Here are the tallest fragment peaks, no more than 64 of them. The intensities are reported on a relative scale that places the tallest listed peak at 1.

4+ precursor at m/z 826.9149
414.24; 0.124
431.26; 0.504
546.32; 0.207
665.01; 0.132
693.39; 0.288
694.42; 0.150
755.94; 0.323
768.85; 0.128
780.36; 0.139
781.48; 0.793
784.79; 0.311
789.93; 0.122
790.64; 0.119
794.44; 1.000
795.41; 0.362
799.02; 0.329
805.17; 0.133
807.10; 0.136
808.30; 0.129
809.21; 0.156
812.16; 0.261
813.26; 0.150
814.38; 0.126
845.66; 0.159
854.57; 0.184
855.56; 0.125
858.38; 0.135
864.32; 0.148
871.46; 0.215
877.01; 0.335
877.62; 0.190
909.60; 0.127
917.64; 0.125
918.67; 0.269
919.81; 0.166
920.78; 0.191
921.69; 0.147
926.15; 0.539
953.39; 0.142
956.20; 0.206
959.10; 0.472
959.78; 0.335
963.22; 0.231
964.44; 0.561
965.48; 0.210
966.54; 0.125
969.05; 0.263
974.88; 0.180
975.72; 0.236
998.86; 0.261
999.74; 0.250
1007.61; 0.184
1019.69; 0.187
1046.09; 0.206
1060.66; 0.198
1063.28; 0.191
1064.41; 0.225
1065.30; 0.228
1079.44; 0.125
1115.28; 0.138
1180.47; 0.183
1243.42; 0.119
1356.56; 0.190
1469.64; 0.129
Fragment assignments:
y4+: 431.26
y5+ +D: 546.32
y6+ +F: 693.39
y7+ +T: 794.44
y9+ +GI: 964.44
y10+ +D: 1079.44
y11+ +T: 1180.47
y15++: 789.93
y16++ +E: 854.57
y17++ +K: 918.67
y25+++: 877.01
y26+++ +F: 926.15
b13+: 1356.56
b14+ +L: 1469.64
b16++ +KE: 864.32
b20++: 1063.28
b27+++: 959.10
y4-NH3+: 414.24
y16-H2O++: 845.66
y6+ isotope: 694.42
y7+ isotope: 795.41
y9+ isotope: 965.48
Suggested sequence: LGDDEFGHMLAGILKENGVKTDGITFDQGAR, probability 0.99
Mods: none | Molecular formula: C143H226N40O48S | Theoretical neutral mass: 3303.6194 Da | Share of listed intensity explained: 43% | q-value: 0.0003 | Source protein: fructokinase (KIW84_057973, A0A9D4X4P7) | Protein positions: 68-98 | Protein's organism: Pisum sativum | Neutral mass: 3303.630 Da | Order not shown by the fragments: L1-E5, G7-I13, N17-K20, G23-I24, Q28-R31

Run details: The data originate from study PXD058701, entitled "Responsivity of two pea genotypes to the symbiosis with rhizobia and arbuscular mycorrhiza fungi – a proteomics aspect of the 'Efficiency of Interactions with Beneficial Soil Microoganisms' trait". The sample is from Lathyrus oleraceus. The sample: strain: k-3358 (low responsive); material: root; treatment: non-inoculated control; time: 4 weeks growth; medium: non-sterile soil. Proteolysis: trypsin. The mass spectrometer used was LTQ Orbitrap, with CID as the fragmentation method. The fragment scans are low resolution (about ±0.5 m/z).